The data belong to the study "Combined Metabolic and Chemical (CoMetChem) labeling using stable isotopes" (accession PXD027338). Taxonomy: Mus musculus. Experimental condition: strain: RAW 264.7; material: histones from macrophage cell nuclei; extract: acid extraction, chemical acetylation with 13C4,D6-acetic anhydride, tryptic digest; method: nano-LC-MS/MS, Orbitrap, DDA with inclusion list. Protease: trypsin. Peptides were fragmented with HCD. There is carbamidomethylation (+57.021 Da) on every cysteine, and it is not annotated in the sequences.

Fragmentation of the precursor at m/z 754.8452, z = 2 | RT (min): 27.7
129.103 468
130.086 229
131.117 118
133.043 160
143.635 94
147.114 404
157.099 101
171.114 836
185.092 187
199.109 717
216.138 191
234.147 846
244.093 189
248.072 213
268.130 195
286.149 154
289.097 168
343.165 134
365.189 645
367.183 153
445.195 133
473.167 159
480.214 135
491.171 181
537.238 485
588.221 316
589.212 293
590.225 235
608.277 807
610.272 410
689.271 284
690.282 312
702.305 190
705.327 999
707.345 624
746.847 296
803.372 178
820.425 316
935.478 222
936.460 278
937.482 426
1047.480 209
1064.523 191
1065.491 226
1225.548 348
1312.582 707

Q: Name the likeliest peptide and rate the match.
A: TPSCQDIVAGDMSK
Reliability: 99%

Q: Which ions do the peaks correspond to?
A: 129.10 -> y1-H2O+ | 130.09 -> y1-NH3+ | 133.04 -> C(cam) immonium | 147.11 -> y1+ | 157.10 -> int PS-CO | 171.11 -> a2+ | 185.09 -> int PS | 199.11 -> b2+ | 216.14 -> y2-H2O+ | 234.15 -> y2+ | 244.09 -> int QD | 248.07 -> int SC | 268.13 -> b3-H2O+ | 289.10 -> int CQ | 343.17 -> int VAGD | 365.19 -> y3+ | 480.21 -> y4+ | 537.24 -> y5+ | 608.28 -> y6+ | 707.35 -> y7+ | 820.43 -> y8+

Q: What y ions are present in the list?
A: y1, y2, y3, y4, y5, y6, y7 and y8.

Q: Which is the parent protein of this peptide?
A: Lymphocyte-specific protein 1 (Lsp1, P19973), residues 271 to 284.

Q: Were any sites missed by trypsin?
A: There are none.